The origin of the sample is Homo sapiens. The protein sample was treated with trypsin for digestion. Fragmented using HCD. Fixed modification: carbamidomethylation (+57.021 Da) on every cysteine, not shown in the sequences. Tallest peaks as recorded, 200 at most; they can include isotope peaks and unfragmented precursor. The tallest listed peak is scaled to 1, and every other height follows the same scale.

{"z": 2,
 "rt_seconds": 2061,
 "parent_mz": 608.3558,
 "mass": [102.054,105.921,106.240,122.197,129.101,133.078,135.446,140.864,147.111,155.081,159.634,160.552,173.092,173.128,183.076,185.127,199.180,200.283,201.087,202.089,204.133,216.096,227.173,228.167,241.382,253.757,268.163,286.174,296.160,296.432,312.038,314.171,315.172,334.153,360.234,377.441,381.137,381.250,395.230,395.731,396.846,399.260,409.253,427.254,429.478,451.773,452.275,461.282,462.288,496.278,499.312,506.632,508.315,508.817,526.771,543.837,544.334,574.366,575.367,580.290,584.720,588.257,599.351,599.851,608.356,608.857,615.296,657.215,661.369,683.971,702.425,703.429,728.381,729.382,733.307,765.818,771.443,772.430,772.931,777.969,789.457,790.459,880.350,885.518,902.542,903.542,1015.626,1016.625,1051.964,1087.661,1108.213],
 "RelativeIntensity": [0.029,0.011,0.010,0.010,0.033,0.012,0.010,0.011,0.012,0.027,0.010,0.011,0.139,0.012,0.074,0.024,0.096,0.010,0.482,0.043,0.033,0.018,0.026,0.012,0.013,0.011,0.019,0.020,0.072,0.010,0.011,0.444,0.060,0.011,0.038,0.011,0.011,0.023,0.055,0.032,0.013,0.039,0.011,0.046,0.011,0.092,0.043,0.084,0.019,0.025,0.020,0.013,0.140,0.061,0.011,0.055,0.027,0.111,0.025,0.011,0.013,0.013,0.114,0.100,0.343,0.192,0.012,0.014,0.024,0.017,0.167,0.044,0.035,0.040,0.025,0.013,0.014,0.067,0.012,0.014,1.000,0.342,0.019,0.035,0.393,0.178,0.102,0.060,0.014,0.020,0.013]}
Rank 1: EALISQLTRGK
How sure: firm, 99%
Not ruled out: none
Mods: none
Calculated monoisotopic mass: 1214.6983 Da
Backbone bonds with an ion: 10 of 10
Precursor neutral mass: 1214.697 Da
Residues the ladder does not order: none
Assignments:
y7: 789.457
b2: 201.087
b3: 314.171
y8: 902.542
precursor++: 608.356
y7 isotope: 790.459
precursor++ isotope: 608.857
y8 isotope: 903.542
y6: 702.425
y9++: 508.315
a2: 173.092
precursor-H2O++: 599.351
y5: 574.366
y9: 1015.626
precursor-H2O++ isotope: 599.851
int. LI-CO: 199.180
y8++: 451.773
y4: 461.282
b2-H2O: 183.076
b3-H2O: 296.160
y7-NH3: 772.430
y9++ isotope: 508.817
b3 isotope: 315.172
y9 isotope: 1016.625
y10++: 543.837
y7++: 395.230
b4: 427.254
y6 isotope: 703.429
b2 isotope: 202.089
y8++ isotope: 452.275
a4: 399.260
y3: 360.234
y8-NH3: 885.518
y2: 204.133
y1-H2O: 129.101
y7++ isotope: 395.731
a1: 102.054
y10++ isotope: 544.334
int. LI: 227.173
y5 isotope: 575.367
b5-H2O: 496.278
int. AL: 185.127
y9-H2O++: 499.312
a3: 286.174
y4 isotope: 462.288
int. SQ: 216.096
y7-H2O: 771.443
y1: 147.111